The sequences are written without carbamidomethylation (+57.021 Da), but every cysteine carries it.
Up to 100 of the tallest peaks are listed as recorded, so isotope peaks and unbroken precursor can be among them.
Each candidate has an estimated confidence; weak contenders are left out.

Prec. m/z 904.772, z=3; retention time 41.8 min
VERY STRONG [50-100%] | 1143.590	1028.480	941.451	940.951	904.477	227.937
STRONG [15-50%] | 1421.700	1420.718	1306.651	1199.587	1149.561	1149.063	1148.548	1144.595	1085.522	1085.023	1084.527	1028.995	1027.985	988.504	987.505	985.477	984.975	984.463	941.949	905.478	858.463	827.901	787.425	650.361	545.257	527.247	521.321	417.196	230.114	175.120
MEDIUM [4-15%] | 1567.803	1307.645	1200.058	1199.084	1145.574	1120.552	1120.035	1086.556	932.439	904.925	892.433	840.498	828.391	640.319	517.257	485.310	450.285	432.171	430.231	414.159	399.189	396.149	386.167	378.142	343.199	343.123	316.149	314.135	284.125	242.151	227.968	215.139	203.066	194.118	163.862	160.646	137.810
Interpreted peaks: 941.451 is y16^2 isotope, 940.951 is y16^2, 1028.480 is y18^2 isotope, 1143.590 is y10, 984.463 is y17^2, 1027.985 is y18^2, 941.949 is y16^2 2nd isotope, 987.505 is y8, 545.257 is b6, 1144.595 is y10 isotope, 1085.023 is y19^2 isotope, 787.425 is y6, 858.463 is y7, 1084.527 is y19^2, 230.114 is internal TGA, 1420.718 is y12, 175.120 is y1, 1148.548 is y21^2, 1199.587 is y22^2 isotope, 417.196 is b4, 521.321 is y4, 650.361 is y5, 1085.522 is y19^2 2nd isotope, 1306.651 is y11, 827.901 is y14^2, 988.504 is y8 isotope, 527.247 is b6-H2O, 1120.035 is y20^2, 1307.645 is y11 isotope, 1199.084 is y22^2, 316.149 is b3, 932.439 is y16-NH3^2, 215.139 is internal IT, 640.319 is b7-H2O, 450.285 is y3, 314.135 is internal SPE, 203.066 is b2, 343.199 is internal ITGA, 1086.556 is y9, 892.433 is y15^2, 399.189 is b4-H2O, 242.151 is internal GAL
ID: SDITGALSSPESFNYGVEAHEAFKR
Confidence in the match: secure, 99%
Runners-up: none in contention
Modifications: none
Calculated mass: 2711.2827 Da
Matched intensity: 63%
Bonds covered: 21 of 24
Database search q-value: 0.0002
Observed mass: 2711.294 Da
Order taken from the database: S1-D2, S12-F13, F23-K24

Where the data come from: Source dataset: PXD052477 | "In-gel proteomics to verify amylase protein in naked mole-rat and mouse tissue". Species listed for the study: Mus musculus and Heterocephalus glaber. Conditions of this sample: extract: in-gel tryptic digest. The protein sample was treated with trypsin for digestion. Data were collected with HCD fragmentation on Orbitrap Exploris 480.